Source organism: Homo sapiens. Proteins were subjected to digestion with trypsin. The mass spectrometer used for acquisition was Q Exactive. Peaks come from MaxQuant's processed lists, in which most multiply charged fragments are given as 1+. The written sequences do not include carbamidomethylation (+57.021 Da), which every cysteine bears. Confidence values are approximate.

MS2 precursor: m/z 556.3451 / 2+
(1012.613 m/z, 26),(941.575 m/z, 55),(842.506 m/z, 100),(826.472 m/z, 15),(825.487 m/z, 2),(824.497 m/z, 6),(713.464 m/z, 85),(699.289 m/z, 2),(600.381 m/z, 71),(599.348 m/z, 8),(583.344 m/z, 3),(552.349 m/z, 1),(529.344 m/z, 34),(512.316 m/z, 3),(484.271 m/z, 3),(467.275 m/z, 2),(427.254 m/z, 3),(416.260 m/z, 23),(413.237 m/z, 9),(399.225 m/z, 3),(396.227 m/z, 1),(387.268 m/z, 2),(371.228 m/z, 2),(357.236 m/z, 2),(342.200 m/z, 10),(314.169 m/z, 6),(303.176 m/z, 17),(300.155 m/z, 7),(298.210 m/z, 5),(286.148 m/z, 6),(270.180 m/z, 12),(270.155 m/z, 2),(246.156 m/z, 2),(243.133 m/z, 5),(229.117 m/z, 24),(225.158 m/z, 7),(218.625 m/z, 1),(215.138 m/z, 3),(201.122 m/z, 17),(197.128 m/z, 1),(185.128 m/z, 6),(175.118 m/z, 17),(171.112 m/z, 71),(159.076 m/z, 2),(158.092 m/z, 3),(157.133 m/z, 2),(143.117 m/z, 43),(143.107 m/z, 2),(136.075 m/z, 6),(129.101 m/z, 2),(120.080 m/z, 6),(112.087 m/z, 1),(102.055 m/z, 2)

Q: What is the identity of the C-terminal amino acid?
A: R, arginine.

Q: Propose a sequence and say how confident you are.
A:
1. VAVELALLGAR [99%]

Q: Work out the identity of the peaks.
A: 102.06 = E immonium | 112.09 = R-17 immonium | 143.12 = a2 | 157.13 = int. LA-28 | 158.09 = y1-17 | 171.11 = b2 | 175.12 = y1 | 185.13 = int. LA | 201.12 = int. VE-28 | 215.14 = int. EL-28 | 229.12 = int. VE | 243.13 = int. EL | 246.16 = y2 | 270.18 = b3 | 286.15 = y3-17 | 298.21 = int. LAL | 300.16 = int. AVE | 303.18 = y3 | 314.17 = int. ELA | 342.20 = int. VEL | 357.24 = y7^2+ | 371.23 = a4 | 399.23 = b4 | 413.24 = int. AVEL | 416.26 = y4 | 427.25 = int. ELAL | 529.34 = y5 | 583.34 = b6 | 600.38 = y6 | 713.46 = y7 | 824.50 = y8-18 | 825.49 = y8-17 | 842.51 = y8 | 941.58 = y9 | 1012.61 = y10

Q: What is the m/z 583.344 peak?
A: Identity of m/z 583.344: b6 - the first 6 residues (VAVELA), charge 1+.